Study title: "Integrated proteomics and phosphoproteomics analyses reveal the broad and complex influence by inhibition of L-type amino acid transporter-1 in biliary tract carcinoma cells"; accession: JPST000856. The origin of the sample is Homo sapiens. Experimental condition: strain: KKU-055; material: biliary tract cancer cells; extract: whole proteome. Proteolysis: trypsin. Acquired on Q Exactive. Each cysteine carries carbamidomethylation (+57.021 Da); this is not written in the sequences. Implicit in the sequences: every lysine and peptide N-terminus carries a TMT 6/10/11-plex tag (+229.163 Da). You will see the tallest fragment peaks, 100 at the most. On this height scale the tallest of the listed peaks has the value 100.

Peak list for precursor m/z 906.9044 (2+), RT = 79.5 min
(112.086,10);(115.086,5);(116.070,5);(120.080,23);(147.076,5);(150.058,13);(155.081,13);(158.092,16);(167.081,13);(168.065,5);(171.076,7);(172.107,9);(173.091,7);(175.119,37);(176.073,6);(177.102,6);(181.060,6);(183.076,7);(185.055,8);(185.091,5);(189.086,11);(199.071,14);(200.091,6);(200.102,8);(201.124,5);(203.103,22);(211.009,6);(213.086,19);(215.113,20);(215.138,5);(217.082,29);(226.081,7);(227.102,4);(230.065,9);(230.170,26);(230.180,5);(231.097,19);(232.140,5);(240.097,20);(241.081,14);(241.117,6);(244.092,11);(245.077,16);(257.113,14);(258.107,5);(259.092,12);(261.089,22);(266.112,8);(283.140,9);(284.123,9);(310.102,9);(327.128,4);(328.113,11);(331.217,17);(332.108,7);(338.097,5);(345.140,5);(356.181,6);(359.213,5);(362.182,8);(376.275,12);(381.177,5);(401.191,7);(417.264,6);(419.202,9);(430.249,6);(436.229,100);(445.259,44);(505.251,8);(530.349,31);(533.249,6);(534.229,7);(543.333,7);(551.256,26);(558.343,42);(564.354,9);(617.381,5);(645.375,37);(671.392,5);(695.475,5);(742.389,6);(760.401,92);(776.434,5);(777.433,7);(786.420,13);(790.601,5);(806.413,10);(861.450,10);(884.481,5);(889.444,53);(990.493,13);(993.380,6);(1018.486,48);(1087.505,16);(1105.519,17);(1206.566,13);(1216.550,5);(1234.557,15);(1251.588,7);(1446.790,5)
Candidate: TNISDEESEQATEM
How sure: 0.99
Mods: only the fixed ones | Molecular formula: C69[13C]4H118N17[15N]O33S | Explained intensity: 40% | Bonds covered: 10 of 13 | Organism: Homo sapiens | Measured neutral mass: 1811.794 Da | Termini: one end was not made by the enzyme
Peak annotations: 150.058 (y1+), 331.217 (b1+), 445.259 (b2+), 558.343 (b3+), 645.375 (b4+), 760.401 (b5+), 889.444 (b6+), 1018.486 (b7+), 1105.519 (b8+), 1234.557 (b9+), 261.089 (y2-H2O+), 742.389 (b5-H2O+), 1087.505 (b8-H2O+), 1216.550 (b9-H2O+), 417.264 (a2+), 530.349 (a3+), 617.381 (a4+), 861.450 (a6+), 990.493 (a7+), 1206.566 (a9+), 327.128 (internal SEQ-H2O), 332.108 (internal SDE), 345.140 (internal SEQ), 230.170 (cleaved tag)